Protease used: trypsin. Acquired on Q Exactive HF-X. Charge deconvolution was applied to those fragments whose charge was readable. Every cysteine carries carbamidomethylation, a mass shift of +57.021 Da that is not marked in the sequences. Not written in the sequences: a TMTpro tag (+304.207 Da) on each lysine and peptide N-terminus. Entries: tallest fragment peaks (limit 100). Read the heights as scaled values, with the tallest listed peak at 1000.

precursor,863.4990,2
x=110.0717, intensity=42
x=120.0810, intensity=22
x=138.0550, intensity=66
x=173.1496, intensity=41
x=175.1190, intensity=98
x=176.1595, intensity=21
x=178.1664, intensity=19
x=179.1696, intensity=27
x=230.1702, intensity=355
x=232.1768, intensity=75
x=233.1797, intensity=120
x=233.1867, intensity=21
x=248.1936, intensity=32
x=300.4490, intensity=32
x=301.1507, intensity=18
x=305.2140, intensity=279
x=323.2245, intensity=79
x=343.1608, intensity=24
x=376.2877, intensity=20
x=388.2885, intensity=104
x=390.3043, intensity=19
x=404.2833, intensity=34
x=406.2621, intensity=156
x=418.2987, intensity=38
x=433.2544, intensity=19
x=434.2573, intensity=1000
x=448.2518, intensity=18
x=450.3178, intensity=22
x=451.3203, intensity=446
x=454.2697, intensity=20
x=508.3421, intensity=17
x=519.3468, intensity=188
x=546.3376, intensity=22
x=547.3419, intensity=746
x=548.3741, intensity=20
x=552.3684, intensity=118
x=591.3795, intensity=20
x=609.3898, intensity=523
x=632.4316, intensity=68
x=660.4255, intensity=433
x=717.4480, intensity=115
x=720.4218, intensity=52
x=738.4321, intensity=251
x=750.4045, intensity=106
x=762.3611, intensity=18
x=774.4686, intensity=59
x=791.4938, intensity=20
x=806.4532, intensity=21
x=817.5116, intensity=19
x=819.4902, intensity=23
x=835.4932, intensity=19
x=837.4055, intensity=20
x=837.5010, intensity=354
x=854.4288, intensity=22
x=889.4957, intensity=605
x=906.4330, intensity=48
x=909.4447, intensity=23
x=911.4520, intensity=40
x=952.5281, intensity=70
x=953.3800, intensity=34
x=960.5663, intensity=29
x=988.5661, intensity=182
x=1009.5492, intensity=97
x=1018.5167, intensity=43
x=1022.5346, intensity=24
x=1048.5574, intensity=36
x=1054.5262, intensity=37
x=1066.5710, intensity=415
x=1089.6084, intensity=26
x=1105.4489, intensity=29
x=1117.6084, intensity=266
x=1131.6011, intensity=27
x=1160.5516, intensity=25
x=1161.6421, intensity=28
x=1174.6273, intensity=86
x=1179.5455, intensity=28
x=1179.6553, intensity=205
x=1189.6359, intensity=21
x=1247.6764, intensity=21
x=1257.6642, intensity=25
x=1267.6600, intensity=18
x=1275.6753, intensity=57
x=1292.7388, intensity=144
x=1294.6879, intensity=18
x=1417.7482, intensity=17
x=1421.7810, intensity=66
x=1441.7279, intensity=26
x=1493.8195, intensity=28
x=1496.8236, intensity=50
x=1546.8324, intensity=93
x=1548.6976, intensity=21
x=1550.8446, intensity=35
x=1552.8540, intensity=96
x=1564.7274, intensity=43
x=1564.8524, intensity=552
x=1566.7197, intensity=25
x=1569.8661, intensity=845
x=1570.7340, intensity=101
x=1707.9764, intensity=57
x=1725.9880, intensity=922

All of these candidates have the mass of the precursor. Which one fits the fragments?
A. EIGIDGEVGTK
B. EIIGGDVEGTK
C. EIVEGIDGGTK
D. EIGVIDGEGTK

The answer is B.

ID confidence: secure, 99%
Interpreted peaks: b1 = 434.2573; prec = 1725.9880; b2 = 547.3419; b6 = 889.4957; y3 = 609.3898; y1 = 451.3203; b3 = 660.4255; y8 = 1066.5710; y5 = 837.5010; cleaved tag = 305.2140; b8 = 1117.6084; y4 = 738.4321; y9 = 1179.6553; a2 = 519.3468; b7 = 988.5661; a1 = 406.2621; y10 = 1292.7388; y2 = 552.3684; b4 = 717.4480; y7 = 1009.5492; b9 = 1174.6273; y6 = 952.5281; a3 = 632.4316; b5 = 774.4686; b10 = 1275.6753; y4-H2O = 720.4218; y8-H2O = 1048.5574; a7 = 960.5663; y9-H2O = 1161.6421; a8 = 1089.6084; b10-H2O = 1257.6642; int. IGGD = 343.1608; y5-H2O = 819.4902; a10 = 1247.6764; y3-H2O = 591.3795